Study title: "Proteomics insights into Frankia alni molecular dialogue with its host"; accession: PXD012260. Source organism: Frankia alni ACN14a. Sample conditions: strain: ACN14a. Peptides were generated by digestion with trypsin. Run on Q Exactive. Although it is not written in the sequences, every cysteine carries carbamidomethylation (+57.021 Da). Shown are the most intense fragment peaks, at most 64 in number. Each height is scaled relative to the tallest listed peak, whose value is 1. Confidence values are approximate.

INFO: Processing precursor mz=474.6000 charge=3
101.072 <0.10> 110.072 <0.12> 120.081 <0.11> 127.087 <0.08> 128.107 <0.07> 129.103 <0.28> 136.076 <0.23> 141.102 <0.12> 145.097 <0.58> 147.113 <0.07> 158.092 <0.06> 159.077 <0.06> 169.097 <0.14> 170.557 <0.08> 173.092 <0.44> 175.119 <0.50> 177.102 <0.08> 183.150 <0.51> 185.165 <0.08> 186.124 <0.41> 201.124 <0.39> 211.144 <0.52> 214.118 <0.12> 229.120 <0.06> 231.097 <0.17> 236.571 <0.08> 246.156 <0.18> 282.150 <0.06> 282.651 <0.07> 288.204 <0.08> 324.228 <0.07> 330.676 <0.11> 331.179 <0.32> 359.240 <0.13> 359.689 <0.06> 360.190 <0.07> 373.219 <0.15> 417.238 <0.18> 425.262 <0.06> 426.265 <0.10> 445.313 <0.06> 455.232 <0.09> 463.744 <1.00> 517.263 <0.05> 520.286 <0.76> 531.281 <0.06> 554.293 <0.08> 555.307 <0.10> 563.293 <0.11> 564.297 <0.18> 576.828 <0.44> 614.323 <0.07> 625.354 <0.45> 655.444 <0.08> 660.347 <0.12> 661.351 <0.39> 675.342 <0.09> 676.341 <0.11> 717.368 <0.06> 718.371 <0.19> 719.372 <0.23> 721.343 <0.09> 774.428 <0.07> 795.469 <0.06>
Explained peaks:
ion	m/z
y1+ +R	175.12
y3+ +TP	373.22
y9++	463.74
y10++ +L	520.29
y11++ +L	576.83
y12++ +P	625.35
y12+++	417.24
b2+ +TA	173.09
y1-NH3+	158.09
y9-NH3++	455.23
a2+	145.10
int PLL	324.23
Best hit: TAPLLPAGGRDTPR - probable, 90%
PTMs: none; Formula: C61H104N20O19; Precursor error: -0.3 ppm; Explained intensity: 39%; Bond coverage: 6 of 13; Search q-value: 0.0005; Taxon: Frankia alni; Residues whose order the peaks leave open: T1-A2, P6-D11, T12-P13